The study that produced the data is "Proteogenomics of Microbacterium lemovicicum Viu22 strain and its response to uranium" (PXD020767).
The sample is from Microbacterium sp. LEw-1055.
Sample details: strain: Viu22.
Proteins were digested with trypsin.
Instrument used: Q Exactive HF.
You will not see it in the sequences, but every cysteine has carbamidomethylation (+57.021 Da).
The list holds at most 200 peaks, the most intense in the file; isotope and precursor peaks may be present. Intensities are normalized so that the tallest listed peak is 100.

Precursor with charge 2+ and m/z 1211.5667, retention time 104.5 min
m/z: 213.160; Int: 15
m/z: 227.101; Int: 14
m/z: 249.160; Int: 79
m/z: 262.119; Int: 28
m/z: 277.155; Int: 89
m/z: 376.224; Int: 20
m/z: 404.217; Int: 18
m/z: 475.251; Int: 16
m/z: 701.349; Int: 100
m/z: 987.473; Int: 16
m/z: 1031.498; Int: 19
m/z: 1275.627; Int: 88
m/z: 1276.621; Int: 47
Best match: YIVFNFDTM(+15.99)PFGATTPEADAAK
Assignment confidence: 90%
Other contenders: none close
PTMs: oxidation on M9
Molecular formula: C111H160N24O35S
Theoretical neutral mass: 2421.1199 Da
Precursor mass error: -0.4 ppm
Intensity explained: 97%
Residues the ladder does not order: Y1-I2, F4-M9, P10-F11, G12-T15, P16-E17, D19-K22
Identified fragments: 404.217 y4, 475.251 y5, 701.349 y7, 1031.498 y11, 1275.627 y13, 277.155 b2, 376.224 b3, 249.160 a2, 213.160 int. IV, 227.101 int. PE, 262.119 int. FN, 1276.621 y13 iso1